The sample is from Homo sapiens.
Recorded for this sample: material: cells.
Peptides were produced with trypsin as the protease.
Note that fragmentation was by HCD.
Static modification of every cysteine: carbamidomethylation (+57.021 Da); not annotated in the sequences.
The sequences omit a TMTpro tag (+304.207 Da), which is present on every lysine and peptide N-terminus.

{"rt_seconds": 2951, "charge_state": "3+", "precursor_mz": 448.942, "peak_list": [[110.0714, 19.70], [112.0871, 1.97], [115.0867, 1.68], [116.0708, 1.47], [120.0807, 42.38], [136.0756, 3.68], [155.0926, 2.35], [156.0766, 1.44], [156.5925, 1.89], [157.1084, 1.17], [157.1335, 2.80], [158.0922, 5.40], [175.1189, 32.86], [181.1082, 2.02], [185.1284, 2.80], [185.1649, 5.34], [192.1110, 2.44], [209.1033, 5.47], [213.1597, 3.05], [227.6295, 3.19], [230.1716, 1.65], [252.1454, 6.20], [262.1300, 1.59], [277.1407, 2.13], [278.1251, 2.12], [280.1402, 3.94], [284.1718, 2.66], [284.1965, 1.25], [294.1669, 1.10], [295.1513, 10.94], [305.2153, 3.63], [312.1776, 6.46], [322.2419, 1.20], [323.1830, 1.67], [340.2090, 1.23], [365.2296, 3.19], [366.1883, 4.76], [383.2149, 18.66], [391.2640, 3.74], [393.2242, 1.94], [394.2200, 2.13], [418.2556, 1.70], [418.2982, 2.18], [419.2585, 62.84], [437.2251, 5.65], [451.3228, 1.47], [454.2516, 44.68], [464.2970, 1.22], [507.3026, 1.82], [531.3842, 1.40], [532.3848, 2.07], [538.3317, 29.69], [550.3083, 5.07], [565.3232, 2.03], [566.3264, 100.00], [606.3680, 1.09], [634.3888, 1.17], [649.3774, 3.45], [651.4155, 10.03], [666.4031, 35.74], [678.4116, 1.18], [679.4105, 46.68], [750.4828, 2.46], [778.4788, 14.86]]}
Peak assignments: immonium H (110.0714); immonium R-NH3 (112.0871); immonium F (120.0807); y2²⁺ (156.5925); y1-H2O (157.1084); internal-LA-CO (157.1335); y1-NH3 (158.0922); y1 (175.1189); internal-AH-CO (181.1082); internal-LA (185.1284); internal-LV-CO (185.1649); y3²⁺ (192.1110); internal-AH (209.1033); internal-LV (213.1597); y4²⁺ (227.6295); internal-AAH (280.1402); y5²⁺ (284.1718); internal-VLA (284.1965); y2-H2O (294.1669); y2-NH3 (295.1513); whole tag (305.2153); y2 (312.1776); y3-NH3 (366.1883); y3 (383.2149); a1 (391.2640); internal-LAAH (393.2242); b1 (419.2585); y4-NH3 (437.2251); y4 (454.2516); a2 (538.3317); y5-NH3 (550.3083); b2 (566.3264); y6-NH3 (649.3774); a3 (651.4155); y6 (666.4031); b3 (679.4105); a4 (750.4828); b4 (778.4788)
Best candidate: NFLVLAAHR (confidence 0.99)
Mods: only the fixed ones | Formula: C56[13C]7H102N16[15N]2O14 | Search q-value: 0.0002 | Source protein: Ubiquitin-like modifier-activating enzyme ATG7 (ATG7, O95352) | Protein's organism: Homo sapiens